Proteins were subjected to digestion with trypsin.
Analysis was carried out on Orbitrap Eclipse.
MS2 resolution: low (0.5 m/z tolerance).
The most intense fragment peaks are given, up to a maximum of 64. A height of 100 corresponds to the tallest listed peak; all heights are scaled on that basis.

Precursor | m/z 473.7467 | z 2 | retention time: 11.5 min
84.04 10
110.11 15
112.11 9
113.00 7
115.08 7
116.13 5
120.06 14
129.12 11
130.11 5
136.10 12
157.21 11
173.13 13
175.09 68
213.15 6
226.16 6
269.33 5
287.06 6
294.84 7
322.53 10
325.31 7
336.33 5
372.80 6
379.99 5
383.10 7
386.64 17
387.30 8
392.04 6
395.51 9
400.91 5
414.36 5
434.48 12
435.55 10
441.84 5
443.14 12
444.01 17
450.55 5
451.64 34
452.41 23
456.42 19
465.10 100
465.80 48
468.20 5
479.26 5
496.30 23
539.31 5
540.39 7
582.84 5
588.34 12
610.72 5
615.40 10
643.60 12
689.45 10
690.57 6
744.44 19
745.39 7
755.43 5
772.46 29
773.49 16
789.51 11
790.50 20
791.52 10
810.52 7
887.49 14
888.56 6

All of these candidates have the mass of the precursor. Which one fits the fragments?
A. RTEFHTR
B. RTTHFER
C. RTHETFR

Option B.

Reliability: confident, 99%
Assigned peaks: 465.10 precursor-H2O^2+; 175.09 y1; 772.46 b6; 496.30 b4; 790.50 y6; 744.44 a6; 773.49 b6 isotope; 110.11 imm(H); 120.06 imm(F); 588.34 y4; 157.21 y1-H2O; 129.12 a1; 689.45 y5; 791.52 y6 isotope; 615.40 a5; 294.84 y4^2+; 690.57 y5 isotope; 755.43 b6-NH3; 479.26 b4-NH3